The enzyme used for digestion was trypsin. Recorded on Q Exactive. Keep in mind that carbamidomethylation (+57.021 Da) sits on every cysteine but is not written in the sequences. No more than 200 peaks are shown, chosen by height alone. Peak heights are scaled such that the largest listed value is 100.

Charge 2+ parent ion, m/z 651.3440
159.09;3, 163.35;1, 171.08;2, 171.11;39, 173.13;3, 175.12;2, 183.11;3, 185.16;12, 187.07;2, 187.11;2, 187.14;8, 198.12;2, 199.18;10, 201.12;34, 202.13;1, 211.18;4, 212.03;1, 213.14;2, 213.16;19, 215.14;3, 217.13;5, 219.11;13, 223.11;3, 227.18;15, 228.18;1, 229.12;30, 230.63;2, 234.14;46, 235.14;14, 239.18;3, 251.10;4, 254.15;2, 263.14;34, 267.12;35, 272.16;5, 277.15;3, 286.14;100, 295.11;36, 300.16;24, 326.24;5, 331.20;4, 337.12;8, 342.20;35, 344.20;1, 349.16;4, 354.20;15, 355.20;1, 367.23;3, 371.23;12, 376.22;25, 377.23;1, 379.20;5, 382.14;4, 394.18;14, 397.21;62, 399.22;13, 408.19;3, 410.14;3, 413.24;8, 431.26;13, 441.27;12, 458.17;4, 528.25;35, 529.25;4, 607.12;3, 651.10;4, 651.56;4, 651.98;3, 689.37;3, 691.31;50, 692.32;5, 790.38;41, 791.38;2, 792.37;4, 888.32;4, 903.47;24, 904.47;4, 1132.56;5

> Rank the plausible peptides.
{"VADLLVYM(+15.99)FSK": "confident"}

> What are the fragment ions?
171.11 b2
234.14 y2
286.14 b3
300.16 int ADL
326.24 int LLV
342.20 int DLL
371.23 a4
376.22 int LVY
377.23 int LVY iso1
382.14 int M(+15.99)FS
399.22 b4
413.24 int ADLL
441.27 int DLLV
458.17 int YM(+15.99)F
528.25 y4
529.25 y4 iso1
691.31 y5
692.32 y5 iso1
790.38 y6
791.38 y6 iso1
903.47 y7
904.47 y7 iso1

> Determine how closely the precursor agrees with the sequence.
Theory gives m/z 651.3441; the error is then -0.2 ppm.

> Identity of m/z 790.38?
m/z 790.38 is due to y6, that is, the last 6 residues (VYMFSK), charge 1+.

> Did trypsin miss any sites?
No missed cleavages.

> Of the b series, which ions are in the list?
b2, b3 and b4.